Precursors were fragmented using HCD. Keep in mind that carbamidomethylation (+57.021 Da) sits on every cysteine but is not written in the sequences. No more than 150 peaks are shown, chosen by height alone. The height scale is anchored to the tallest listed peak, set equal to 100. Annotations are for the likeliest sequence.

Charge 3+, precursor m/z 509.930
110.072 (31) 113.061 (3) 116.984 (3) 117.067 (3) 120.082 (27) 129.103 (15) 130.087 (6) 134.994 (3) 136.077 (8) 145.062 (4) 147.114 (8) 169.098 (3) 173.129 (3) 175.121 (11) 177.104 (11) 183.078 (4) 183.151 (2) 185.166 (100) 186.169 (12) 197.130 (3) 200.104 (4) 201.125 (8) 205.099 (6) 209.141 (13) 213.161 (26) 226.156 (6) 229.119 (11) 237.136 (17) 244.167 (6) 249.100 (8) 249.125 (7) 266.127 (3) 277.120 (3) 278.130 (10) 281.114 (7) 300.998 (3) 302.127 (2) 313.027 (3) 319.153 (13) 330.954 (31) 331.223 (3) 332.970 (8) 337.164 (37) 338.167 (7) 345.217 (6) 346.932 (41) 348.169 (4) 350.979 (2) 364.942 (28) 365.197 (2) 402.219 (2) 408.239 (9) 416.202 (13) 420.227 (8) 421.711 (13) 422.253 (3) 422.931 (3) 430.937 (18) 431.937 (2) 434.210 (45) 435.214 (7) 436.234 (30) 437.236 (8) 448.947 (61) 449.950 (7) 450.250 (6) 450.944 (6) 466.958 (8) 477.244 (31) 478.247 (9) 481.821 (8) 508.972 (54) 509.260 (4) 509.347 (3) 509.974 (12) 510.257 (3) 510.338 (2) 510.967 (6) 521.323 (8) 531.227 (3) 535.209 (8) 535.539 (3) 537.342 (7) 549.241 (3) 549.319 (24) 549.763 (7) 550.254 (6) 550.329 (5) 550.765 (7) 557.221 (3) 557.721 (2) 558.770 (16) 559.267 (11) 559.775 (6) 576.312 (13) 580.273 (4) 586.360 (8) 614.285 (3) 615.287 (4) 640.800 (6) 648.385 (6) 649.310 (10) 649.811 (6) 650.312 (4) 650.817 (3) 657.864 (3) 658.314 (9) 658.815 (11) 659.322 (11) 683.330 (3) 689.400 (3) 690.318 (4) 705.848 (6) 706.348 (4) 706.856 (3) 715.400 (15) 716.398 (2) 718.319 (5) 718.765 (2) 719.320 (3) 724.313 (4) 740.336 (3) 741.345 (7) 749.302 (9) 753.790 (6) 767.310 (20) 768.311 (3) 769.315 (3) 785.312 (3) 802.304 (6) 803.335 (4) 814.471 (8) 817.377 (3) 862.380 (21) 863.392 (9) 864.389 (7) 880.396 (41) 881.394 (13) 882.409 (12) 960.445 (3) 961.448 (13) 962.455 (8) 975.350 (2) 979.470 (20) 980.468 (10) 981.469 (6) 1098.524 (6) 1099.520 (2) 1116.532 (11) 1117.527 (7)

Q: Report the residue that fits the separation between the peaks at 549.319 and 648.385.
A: It works out to 99.066, which fits valine (V) (residue mass 99.068).

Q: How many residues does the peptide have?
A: 13 residues.

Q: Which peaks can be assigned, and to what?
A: 434.21: y3, 549.24: y4, 767.31: y6, 880.40: y7, 979.47: y8, 1116.53: y9, 558.77: y9²⁺, 658.31: y11²⁺, 213.16: b2, 549.32: b5, 648.39: b6, 705.85: b12²⁺, 531.23: y4-H2O, 749.30: y6-H2O, 862.38: y7-H2O, 961.45: y8-H2O, 1098.52: y9-H2O, 549.76: y9-H2O²⁺, 550.25: y9-NH3²⁺, 614.29: y10-NH3²⁺, 649.31: y11-H2O²⁺, 185.17: a2, 337.16: internal-AQH, 110.07: imm. H, 186.17: a2 iso1, 338.17: internal-AQH iso1, 435.21: y3 iso1, 559.27: y9²⁺ iso1, 649.81: y11-H2O²⁺ iso1, 650.31: y11-H2O²⁺ iso2, 650.82: y11-H2O²⁺ iso3, 658.82: y11²⁺ iso1, 659.32: y11²⁺ iso2, 706.35: b12²⁺ iso1, 706.86: b12²⁺ iso2, 768.31: y6 iso1, 769.32: y6 iso2, 881.39: y7 iso1, 962.46: y8-H2O iso1, 980.47: y8 iso1, 981.47: y8 iso2, 1099.52: y9-H2O iso1, 1117.53: y9 iso1

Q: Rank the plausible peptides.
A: VIAQHVLSMDCRV
Confidence: 90%

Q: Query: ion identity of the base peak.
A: m/z 185.166 is assigned as a2, that is, the first 2 residues (VI), charge 1+, minus CO.

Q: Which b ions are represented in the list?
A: b2, b5, b6 and b12.

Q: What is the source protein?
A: Breast cancer anti-estrogen resistance protein 3 (BCAR3, O75815), residues 551 to 563.